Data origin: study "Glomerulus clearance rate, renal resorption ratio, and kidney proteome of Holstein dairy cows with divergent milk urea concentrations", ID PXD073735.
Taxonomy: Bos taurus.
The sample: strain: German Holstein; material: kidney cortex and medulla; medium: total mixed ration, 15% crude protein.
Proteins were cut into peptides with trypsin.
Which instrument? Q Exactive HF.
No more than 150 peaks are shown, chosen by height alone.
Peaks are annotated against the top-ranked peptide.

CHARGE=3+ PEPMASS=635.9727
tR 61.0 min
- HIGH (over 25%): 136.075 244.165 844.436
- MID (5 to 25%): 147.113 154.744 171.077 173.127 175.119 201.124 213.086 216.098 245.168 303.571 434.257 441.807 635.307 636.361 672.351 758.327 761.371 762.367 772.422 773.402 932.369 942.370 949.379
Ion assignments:
ion	m/z
y1 +K	147.113
y2 +P	244.165
y6	672.351
y7 +T	773.402
y8 +A	844.436
b2 +NT	216.098
b9	949.379
b9-17	932.369
internal TV-28	173.127
internal TV	201.124
internal PD	213.086
Y immonium	136.075
y2 M+1	245.168
Call: NTGTEAPDYLATVDVN(deam)PK
Certainty: good, 85%
Modified residues: deamidation on N16; Formula: C82H128N20O32; Monoisotopic mass: 1904.9004 Da; Mass error: -2.1 ppm; Explained intensity: 66%; Bonds covered: 7 of 17; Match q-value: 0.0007; Taxon: Bos taurus; Measured neutral mass: 1904.896 Da; Residues whose order the peaks leave open: N1-T2, G3-Y9, V13-N16